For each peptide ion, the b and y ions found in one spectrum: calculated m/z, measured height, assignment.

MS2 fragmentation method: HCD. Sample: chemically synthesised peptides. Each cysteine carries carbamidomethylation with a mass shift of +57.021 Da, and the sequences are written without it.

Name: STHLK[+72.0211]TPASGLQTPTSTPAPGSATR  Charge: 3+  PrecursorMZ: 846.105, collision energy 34
175.1190 12 [y1]
276.1666 2 [y2]
294.6586 7 [y6++]
326.1459 15 [b3]
330.1772 2 [y7++]
347.2037 2 [y3]
378.7036 3 [y8++]
439.2299 13 [b4]
491.2572 5 [y5]
526.7722 7 [b10++]
571.7936 9 [y12++]
583.3142 2 [b11++]
588.3100 28 [y6]
639.3461 21 [b5]
659.3471 5 [y7]
697.8674 6 [b13++]
740.3937 35 [b6]
756.3999 100 [y8]
857.4476 16 [y9]
908.4836 10 [b8]
944.4796 22 [y10]
995.5156 6 [b9]
1045.5272 17 [y11]
1052.5371 27 [b10]
1142.5801 99 [y12]
1165.6212 19 [b11]
1181.5979 3 [b24++]
1243.6277 17 [y13]
1293.6797 8 [b12]
1371.6863 5 [y14]
1394.7274 9 [b13]

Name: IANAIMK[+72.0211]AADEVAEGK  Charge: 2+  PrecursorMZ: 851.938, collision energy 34
147.1128 9 [y1]
185.1284 27 [b2]
204.1343 25 [y2]
299.1714 84 [b3]
333.1768 16 [y3]
370.2085 77 [b4]
404.2140 45 [y4]
483.2926 8 [b5]
503.2824 24 [y5]
536.2788 4 [b10++]
545.2748 5 [y10++]
632.3250 22 [y6]
747.3519 18 [y7]
818.3890 40 [y8]
885.4863 4 [b8]
889.4261 66 [y9]
956.5234 27 [b9]
1071.5503 4 [b10]
1089.5422 51 [y10]
1220.5828 100 [y11]
1333.6667 25 [y12]
1404.7039 10 [y13]
1518.7468 4 [y14]

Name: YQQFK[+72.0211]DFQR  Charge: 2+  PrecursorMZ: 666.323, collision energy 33
175.1190 100 [y1]
292.1292 39 [b2]
303.1775 7 [y2]
420.1878 8 [b3]
450.2459 35 [y3]
565.2729 31 [y4]
567.2562 5 [b4]
765.3890 41 [y5]
912.4574 64 [y6]
1040.5160 73 [y7]
1168.5746 3 [y8]

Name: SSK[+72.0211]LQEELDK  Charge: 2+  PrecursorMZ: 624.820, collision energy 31
147.1128 42 [y1]
175.0713 28 [b2]
262.1397 26 [y2]
375.1874 63 [b3]
488.2715 12 [b4]
504.2664 20 [y4]
537.7875 8 [y8++]
633.3090 38 [y5]
761.3676 82 [y6]
874.4517 100 [y7]
987.4993 9 [b8]
1074.5677 20 [y8]
1102.5262 2 [b9]
1161.5997 1 [y9]

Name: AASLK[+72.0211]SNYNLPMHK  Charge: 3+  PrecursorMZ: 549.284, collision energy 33
143.0815 39 [b2]
147.1128 16 [y1]
230.1135 15 [b3]
256.6361 4 [y4++]
272.1605 2 [b5++]
284.1717 31 [y2]
313.1782 2 [y5++]
343.1976 3 [b4]
415.2122 8 [y3]
451.7313 2 [y7++]
512.2650 100 [y4]
543.3137 3 [b5]
552.2687 7 [y9++]
625.3490 18 [y5]
630.3457 2 [b6]
652.3268 15 [y10++]
739.3920 25 [y6]
744.3887 2 [b7]
752.3848 3 [y12++]
902.4553 12 [y7]
1016.4982 15 [y8]
1103.5303 35 [y9]
1303.6464 8 [y10]

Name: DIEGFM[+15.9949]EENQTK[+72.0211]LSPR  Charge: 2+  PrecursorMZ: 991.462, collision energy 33
175.1190 100 [y1]
229.1183 23 [b2]
272.1717 50 [y2]
359.2037 66 [y3]
472.2878 21 [y4]
672.4039 21 [y5]
901.5101 14 [y7]
1015.5531 22 [y8]
1144.5957 21 [y9]
1273.6383 25 [y10]